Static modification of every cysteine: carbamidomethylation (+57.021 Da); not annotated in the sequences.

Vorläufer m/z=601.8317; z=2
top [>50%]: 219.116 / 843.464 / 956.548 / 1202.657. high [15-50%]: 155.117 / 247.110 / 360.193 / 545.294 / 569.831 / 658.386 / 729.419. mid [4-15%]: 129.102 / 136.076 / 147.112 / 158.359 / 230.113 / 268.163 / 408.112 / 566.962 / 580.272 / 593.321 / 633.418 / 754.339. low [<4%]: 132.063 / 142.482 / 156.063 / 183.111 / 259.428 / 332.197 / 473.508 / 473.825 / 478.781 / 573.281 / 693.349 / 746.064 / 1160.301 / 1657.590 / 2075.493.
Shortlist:
1. M(+15.99)VINALNANVK | confident
Formula: C51H91N15O16S; Theoretical neutral mass: 1201.6489 Da; Intensity explained: 81%; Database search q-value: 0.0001; Neutral mass: 1201.649 Da
Peak assignments:
956.55 y9
843.46 y8
219.12 a2
1202.66 precursor
247.11 b2
360.19 b3
569.83 precursor-CH4SO^2
658.39 y6
729.42 y7
129.10 y1-H2O
147.11 y1
593.32 precursor-NH3^2
478.78 y9^2
332.20 a3
183.11 b2-CH4SO

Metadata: Organism of origin: Escherichia coli. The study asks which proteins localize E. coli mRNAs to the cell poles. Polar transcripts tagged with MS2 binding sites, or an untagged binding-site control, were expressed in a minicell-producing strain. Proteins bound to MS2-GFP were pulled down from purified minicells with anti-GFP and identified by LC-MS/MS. Sample conditions: strain: chi1488 (minicell-producing); material: minicells (cell poles); extract: anti-GFP pull-down of MS2-GFP-bound RNA, on-bead tryptic digest. The digesting enzyme was trypsin. Acquired on Q Exactive Plus. Fragment peaks have been charge-reduced to 1+ wherever their charge could be determined.